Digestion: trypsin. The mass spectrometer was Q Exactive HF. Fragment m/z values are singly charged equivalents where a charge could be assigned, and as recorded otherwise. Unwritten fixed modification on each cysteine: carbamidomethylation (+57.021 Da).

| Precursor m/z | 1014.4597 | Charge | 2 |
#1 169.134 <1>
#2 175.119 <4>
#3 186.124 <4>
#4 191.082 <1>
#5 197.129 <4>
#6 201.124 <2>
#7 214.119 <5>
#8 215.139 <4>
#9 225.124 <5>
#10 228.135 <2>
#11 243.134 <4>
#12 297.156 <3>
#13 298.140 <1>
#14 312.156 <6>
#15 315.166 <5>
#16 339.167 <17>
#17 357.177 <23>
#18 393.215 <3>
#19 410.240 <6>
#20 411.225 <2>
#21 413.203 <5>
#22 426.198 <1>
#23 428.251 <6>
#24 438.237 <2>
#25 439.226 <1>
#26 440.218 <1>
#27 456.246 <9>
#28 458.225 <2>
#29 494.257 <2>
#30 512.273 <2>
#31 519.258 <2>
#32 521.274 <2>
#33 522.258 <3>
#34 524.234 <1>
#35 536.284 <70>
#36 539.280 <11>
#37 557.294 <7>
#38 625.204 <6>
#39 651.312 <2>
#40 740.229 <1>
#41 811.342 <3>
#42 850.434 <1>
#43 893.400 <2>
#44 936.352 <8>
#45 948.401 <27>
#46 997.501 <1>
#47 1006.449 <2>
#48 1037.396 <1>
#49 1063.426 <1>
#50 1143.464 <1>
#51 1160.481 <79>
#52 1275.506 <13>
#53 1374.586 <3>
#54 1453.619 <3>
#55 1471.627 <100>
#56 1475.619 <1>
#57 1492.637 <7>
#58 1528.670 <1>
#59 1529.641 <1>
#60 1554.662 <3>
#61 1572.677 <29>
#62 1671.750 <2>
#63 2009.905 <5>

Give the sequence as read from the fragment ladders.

Precursor (2+) at m/z 1014.4597: neutral mass 2026.905 Da.

y fragments, read from the C-terminus, starting with one water and one proton (19.018):
y1 175.119: +156.101 = R
y3 439.226: +264.107 = perhaps T + Y (order unknown)
y4 536.284: +97.058 = P
y5 651.312: +115.028 = D
y6 811.342: +160.030 = C(+57.02)
y7 948.401: +137.059 = H
y8 1063.426: +115.025 = D
y9 1160.481: +97.055 = P
y10 1275.506: +115.025 = D
y11 1374.586: +99.080 = V
y12 1471.627: +97.041 = P
y13 1572.677: +101.050 = T
y14 1671.750: +99.073 = V
Whole peptide (MH+) minus the last y ion: 356.16 = a gap, left open

Reading the b ions from the N-terminus, with a proton (1.007) as the start:
b2 243.134: +242.127 = perhaps E + L/I, or K + N (order unknown)
b3 357.177: +114.043 = N
b4 456.246: +99.069 = V
b5 557.294: +101.048 = T
b(n) 1492.637: +935.343 = a gap, left open

These singly charged ions give only part of the sequence: (242.127 Da)NVTPVDPDHCDP(264.107 Da)R.

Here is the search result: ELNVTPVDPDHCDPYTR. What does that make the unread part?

EL weighs 242.127, for the gap of 242.127.
YT weighs 264.111, for the gap of 264.107.
Whole peptide: calculated 2026.905 Da, measured 2026.905.

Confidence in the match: almost certain, 99%
Peak identities: 169.134 internal PV-CO | 175.119 y1 | 186.124 internal NV-CO | 197.129 internal PV | 201.124 internal VT | 214.119 internal NV | 215.139 a2 | 225.124 b2-H2O | 228.135 internal LN | 243.134 b2 | 297.156 internal NVT-H2O | 312.156 internal PVD | 315.166 internal NVT | 339.167 b3-H2O | 357.177 b3 | 413.203 internal TPVD | 428.251 a4 | 438.237 b4-H2O | 439.226 y3 | 456.246 b4 | 519.258 y4-NH3 | 524.234 internal PVDPD | 536.284 y4 | 539.280 b5-H2O | 557.294 b5 | 625.204 internal PDHCD | 651.312 y5 | 811.342 y6 | 850.434 b8-H2O | 893.400 y15++ | 948.401 y7 | 1063.426 y8 | 1143.464 y9-NH3 | 1160.481 y9 | 1275.506 y10 | 1374.586 y11 | 1453.619 y12-H2O | 1471.627 y12 | 1475.619 b13-NH3 | 1492.637 b13 | 1554.662 y13-H2O | 1572.677 y13 | 1671.750 y14